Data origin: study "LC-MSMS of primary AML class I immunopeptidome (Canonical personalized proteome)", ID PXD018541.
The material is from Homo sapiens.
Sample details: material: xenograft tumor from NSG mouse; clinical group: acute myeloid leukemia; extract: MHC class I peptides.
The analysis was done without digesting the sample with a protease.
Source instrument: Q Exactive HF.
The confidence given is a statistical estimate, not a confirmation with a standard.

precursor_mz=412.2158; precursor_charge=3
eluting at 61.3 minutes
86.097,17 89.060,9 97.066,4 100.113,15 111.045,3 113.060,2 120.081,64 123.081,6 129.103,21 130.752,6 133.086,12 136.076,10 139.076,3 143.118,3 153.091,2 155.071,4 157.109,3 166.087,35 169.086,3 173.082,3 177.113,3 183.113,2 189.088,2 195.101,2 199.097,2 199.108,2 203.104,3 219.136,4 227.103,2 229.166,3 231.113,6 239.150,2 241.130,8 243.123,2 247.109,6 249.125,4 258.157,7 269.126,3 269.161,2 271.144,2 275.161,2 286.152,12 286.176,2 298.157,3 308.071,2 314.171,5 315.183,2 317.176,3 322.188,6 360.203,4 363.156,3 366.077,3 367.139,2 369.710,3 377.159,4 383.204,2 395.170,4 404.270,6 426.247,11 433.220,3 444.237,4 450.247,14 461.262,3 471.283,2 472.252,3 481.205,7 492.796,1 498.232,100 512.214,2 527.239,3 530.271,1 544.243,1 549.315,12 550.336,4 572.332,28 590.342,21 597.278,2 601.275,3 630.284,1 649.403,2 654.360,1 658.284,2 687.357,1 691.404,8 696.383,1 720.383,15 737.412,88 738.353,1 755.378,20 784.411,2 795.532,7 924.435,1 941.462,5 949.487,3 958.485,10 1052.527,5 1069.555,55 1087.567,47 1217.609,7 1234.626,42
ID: REPDTRWKF [confident, 99%]
PTMs: none
Formula: C56H83N17O15
Theoretical neutral mass: 1233.6255 Da
Mass error: +0.1 ppm
Source protein: NEDD4-binding protein 2-like 1 (N4BP2L1, Q5TBK1)
Protein's organism: Homo sapiens
Neutral mass: 1233.626 Da
What each peak is: 120.081 [F immonium], 166.087 [y1], 199.108 [internal EP-CO], 227.103 [internal EP], 258.157 [a2], 269.126 [b2-NH3], 286.152 [b2], 315.183 [internal WK], 360.203 [y5-H2O²⁺], 383.204 [b3], 444.237 [internal TRW], 471.283 [internal RWK], 481.205 [b4-NH3], 498.232 [b4], 572.332 [internal TRWK], 720.383 [y5-NH3], 737.412 [y5], 738.353 [b6-NH3], 755.378 [b6], 784.411 [internal PDTRWK], 924.435 [b7-NH3], 941.462 [b7], 949.487 [y7], 1052.527 [b8-NH3], 1069.555 [b8]